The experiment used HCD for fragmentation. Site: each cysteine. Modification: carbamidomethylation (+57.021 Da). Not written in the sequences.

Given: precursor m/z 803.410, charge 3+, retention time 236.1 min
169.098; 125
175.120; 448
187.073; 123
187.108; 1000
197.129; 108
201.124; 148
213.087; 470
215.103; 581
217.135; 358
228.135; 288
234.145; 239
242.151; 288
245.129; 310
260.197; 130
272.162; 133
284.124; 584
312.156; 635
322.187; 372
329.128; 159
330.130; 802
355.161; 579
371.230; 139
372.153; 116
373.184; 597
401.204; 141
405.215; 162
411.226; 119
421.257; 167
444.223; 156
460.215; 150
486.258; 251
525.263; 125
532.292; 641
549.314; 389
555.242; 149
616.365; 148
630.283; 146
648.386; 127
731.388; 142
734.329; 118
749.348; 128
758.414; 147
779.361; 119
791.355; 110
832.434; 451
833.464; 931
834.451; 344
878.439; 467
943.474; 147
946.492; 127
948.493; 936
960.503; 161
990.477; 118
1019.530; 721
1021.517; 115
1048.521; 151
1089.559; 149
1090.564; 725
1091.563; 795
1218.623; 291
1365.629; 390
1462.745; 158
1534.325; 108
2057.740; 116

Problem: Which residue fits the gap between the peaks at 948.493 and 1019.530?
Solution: The difference is 71.037, which corresponds to alanine (A), residue mass 71.037.

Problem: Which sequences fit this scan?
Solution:
* VDDVLQYLPFQAADGQVQVFR, firm

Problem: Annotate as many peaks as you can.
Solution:
175.120 → y1
187.073 → internal AD
187.108 → a2
215.103 → b2
217.135 → internal PF-CO
228.135 → internal QV
242.151 → internal LQ
245.129 → internal PF
322.187 → y2
330.130 → b3
372.153 → internal ADGQ
405.215 → internal LQY
421.257 → y3
444.223 → internal PFQA
532.292 → y4-NH3
549.314 → y4
648.386 → y5
833.464 → y7
946.492 → b8
948.493 → y8
1019.530 → y9
1090.564 → y10
1091.563 → y10 M+1
1218.623 → y11
1462.745 → y13

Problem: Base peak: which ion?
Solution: Ion a2 is the peak at m/z 187.108: the first 2 residues (VD), charge 1+, minus CO.

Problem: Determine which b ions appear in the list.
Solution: b2, b3 and b8.

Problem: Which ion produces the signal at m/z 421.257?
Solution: The identity of the m/z 421.257 peak is y3: the last 3 residues (VFR), charge 1+.